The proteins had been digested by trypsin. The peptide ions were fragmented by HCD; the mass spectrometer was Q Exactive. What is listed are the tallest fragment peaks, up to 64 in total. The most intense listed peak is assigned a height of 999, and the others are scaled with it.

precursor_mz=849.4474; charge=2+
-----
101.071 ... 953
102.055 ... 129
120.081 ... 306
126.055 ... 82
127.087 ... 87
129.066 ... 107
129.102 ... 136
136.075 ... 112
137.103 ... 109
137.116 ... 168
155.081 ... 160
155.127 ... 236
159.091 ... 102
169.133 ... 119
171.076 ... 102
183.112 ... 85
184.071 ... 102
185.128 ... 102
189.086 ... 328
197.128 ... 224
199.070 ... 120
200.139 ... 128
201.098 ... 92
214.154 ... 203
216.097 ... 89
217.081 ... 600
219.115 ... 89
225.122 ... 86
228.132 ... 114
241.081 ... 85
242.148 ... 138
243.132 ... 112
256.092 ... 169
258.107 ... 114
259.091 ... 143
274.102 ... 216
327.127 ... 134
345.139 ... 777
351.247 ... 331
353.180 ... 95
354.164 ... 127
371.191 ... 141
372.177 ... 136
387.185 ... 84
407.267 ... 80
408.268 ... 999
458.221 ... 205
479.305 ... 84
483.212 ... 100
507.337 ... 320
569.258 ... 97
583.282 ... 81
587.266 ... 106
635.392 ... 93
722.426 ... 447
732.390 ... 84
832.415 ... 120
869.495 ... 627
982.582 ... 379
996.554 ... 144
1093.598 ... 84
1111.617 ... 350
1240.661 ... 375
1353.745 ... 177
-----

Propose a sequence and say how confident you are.
SEQLEELFSQVGPVK[Label:13C(6)15N(2)]
Match confidence: 99%

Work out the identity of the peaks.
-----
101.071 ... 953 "imm(Q)"
102.055 ... 129 "imm(E)"
120.081 ... 306 "imm(F)"
126.055 ... 82 "unknown"
127.087 ... 87 "internal-GP-CO"
129.066 ... 107 "unknown"
129.102 ... 136 "unknown"
136.075 ... 112 "unknown"
137.103 ... 109 "unknown"
137.116 ... 168 "y1-H2O"
155.081 ... 160 "internal-GP"
155.127 ... 236 "y1"
159.091 ... 102 "unknown"
169.133 ... 119 "internal-PV-CO"
171.076 ... 102 "unknown"
183.112 ... 85 "unknown"
184.071 ... 102 "unknown"
185.128 ... 102 "unknown"
189.086 ... 328 "a2"
197.128 ... 224 "internal-PV"
199.070 ... 120 "b2-H2O"
200.139 ... 128 "internal-QV-CO"
201.098 ... 92 "unknown"
214.154 ... 203 "internal-QL-CO"
216.097 ... 89 "internal-SQ"
217.081 ... 600 "b2"
219.115 ... 89 "unknown"
225.122 ... 86 "internal-LE-H2O"
228.132 ... 114 "internal-QV"
241.081 ... 85 "internal-EE-H2O"
242.148 ... 138 "internal-QL"
243.132 ... 112 "internal-LE"
256.092 ... 169 "unknown"
258.107 ... 114 "internal-EQ"
259.091 ... 143 "internal-EE"
274.102 ... 216 "unknown"
327.127 ... 134 "b3-H2O"
345.139 ... 777 "b3"
351.247 ... 331 "y3"
353.180 ... 95 "internal-EQL-H2O"
354.164 ... 127 "internal-LEE-H2O"
371.191 ... 141 "internal-EQL"
372.177 ... 136 "internal-LEE"
387.185 ... 84 "unknown"
407.267 ... 80 "unknown"
408.268 ... 999 "y4"
458.221 ... 205 "b4"
479.305 ... 84 "unknown"
483.212 ... 100 "unknown"
507.337 ... 320 "y5"
569.258 ... 97 "b5-H2O"
583.282 ... 81 "unknown"
587.266 ... 106 "b5"
635.392 ... 93 "y6"
722.426 ... 447 "y7"
732.390 ... 84 "unknown"
832.415 ... 120 "unknown"
869.495 ... 627 "y8"
982.582 ... 379 "y9"
996.554 ... 144 "unknown"
1093.598 ... 84 "unknown"
1111.617 ... 350 "y10"
1240.661 ... 375 "y11"
1353.745 ... 177 "y12"
-----

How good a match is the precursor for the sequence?
By calculation the m/z is 849.4454, which means an error of +2.3 ppm.

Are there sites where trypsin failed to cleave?
It has none.

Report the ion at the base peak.
m/z 408.268 represents y4, namely the last 4 residues (GPVK), charge 1+.

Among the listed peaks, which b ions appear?
b2, b3, b4 and b5.